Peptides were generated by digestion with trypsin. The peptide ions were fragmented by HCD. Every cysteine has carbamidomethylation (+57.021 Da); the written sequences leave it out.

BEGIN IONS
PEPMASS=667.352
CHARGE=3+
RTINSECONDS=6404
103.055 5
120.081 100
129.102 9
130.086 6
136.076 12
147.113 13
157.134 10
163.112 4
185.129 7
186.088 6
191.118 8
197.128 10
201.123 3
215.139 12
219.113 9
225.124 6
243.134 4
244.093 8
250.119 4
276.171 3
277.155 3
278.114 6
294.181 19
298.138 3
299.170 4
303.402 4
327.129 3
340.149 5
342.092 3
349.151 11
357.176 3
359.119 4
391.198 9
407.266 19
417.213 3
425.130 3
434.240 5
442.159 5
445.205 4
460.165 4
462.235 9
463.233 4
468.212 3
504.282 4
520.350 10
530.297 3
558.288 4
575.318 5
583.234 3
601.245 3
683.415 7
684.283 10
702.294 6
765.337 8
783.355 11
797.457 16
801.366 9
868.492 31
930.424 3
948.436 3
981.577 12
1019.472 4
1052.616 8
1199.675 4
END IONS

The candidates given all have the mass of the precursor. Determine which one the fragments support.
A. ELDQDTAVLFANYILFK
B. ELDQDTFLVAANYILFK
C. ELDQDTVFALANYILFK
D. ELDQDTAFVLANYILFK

Final answer: C, ELDQDTVFALANYILFK.

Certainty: 99%
Peaks accounted for: 120.08 [imm F], 868.49 [y7], 294.18 [y2], 407.27 [y3], 797.46 [y6], 147.11 [y1], 215.14 [a2], 981.58 [y8], 136.08 [imm Y], 349.15 [int. ANY], 783.36 [b7-H2O], 684.28 [b6-H2O], 520.35 [y4], 157.13 [int. AL-CO], 801.37 [b7], 462.24 [int. LANY], 391.20 [int. NYI], 129.10 [y1-H2O], 219.11 [int. FA], 244.09 [int. DQ], 1052.62 [y9], 191.12 [int. FA-CO], 185.13 [int. AL], 683.42 [y5], 702.29 [b6], 278.11 [int. NY], 225.12 [b2-H2O], 186.09 [int. AN], 130.09 [y1-NH3], 340.15 [b3-H2O], 1019.47 [b9], 1199.68 [y10], 359.12 [int. DQD], 504.28 [int. NYIL], 460.17 [int. DQDT], 250.12 [int. NY-CO], 243.13 [b2], 299.17 [int. LAN], 930.42 [b8-H2O], 357.18 [int. LDQ], 276.17 [y2-H2O], 277.16 [y2-NH3], 468.21 [b4-H2O], 601.25 [b5], 201.12 [int. TV], 583.23 [b5-H2O], 948.44 [b8]